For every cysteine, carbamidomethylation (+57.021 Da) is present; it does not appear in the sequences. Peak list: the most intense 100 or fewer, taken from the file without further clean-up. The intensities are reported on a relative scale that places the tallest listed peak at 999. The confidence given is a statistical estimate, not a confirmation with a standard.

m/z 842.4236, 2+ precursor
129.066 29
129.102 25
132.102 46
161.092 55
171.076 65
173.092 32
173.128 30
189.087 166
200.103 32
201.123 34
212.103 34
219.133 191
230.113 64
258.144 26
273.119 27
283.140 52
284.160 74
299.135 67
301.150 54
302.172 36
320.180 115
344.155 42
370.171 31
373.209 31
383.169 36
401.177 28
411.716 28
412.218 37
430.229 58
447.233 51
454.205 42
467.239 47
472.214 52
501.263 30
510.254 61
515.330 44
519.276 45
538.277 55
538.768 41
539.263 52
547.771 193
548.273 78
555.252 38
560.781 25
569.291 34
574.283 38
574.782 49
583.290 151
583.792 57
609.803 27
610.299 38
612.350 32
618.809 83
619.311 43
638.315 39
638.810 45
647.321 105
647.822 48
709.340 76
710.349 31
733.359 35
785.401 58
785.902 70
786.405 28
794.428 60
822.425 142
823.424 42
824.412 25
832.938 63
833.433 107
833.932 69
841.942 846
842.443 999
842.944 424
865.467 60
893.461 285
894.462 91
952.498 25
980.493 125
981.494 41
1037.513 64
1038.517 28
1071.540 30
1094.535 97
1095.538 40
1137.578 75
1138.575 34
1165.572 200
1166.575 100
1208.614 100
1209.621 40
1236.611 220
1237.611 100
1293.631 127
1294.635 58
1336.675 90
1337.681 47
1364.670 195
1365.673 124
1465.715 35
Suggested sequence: RYFAGNLASGGAAGATSL
Chance of being right: 0.90
Alternatives: RFYAGNLASGGAAGATSL - 0.10
The order of two neighbouring residues is in doubt.
Mass error: -3.0 ppm | Cleavages seen: 14 of 17 | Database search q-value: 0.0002 | Order taken from the database: R1-F3, G5-N6
Assignments, assuming the first: 893.461 is b8, 1236.611 is b13, 1165.572 is b12, 1364.670 is b15, 547.771 is b11++, 219.133 is y2, 189.087 is int(TS), 583.290 is b12++, 822.425 is b7, 1293.631 is b14, 980.493 is b9, 1365.673 is b15 isotope, 320.180 is y3, 647.321 is b14++, 1166.575 is b12 isotope, 1237.611 is b13 isotope, 1208.614 is a13, 1094.535 is b11, 894.462 is b8 isotope, 1336.675 is a15, 618.809 is b13++, 548.273 is b11++ isotope, 709.340 is b6, 1137.578 is a12, 171.076 is int(TS-H2O), 230.113 is int(GAT), 1037.513 is b10, 510.254 is b10-H2O++, 794.428 is a7, 865.467 is a8, 430.229 is y5-H2O, 1294.635 is b14 isotope, 583.792 is b12++ isotope, 161.092 is int(TS-CO), 538.277 is b4, 301.150 is int(AGAT), 539.263 is b11-NH3++, 574.782 is b12-NH3++, 647.822 is b14++ isotope, 1337.681 is a15 isotope, 467.239 is b3, 132.102 is y1, 638.810 is b14-NH3++, 519.276 is y6, 619.311 is b13++ isotope, 823.424 is b7 isotope, 981.494 is b9 isotope, 538.768 is b11-H2O++, 1095.538 is b11 isotope, 1209.621 is a13 isotope, 638.315 is b14-H2O++, 574.283 is b12-H2O++, 610.299 is b13-NH3++, 302.172 is y3-H2O, 733.359 is b16++, 1465.715 is b16, 1138.575 is a12 isotope, 212.103 is int(GAT-H2O), 201.123 is y2-H2O, 200.103 is int(GAA), 173.092 is int(AT), 373.209 is y4-H2O, 710.349 is b6 isotope, 1071.540 is y13-H2O, 501.263 is y6-H2O, 129.066 is int(AG), 1038.517 is b10 isotope, 273.119 is int(ASGG), 609.803 is b13-H2O++, 952.498 is a9

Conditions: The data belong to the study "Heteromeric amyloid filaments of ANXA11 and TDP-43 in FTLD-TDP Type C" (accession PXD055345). The sample comes from Homo sapiens. Experimental condition: material: prefrontal cortex, sarkosyl-insoluble filament extract; clinical group: FTLD-TDP type C; extract: sarkosyl-insoluble, chymotrypsin digest; fraction: 2. Proteins were proteolysed with chymotrypsin. Instrument used: Q Exactive Plus. Fragmentation used: HCD.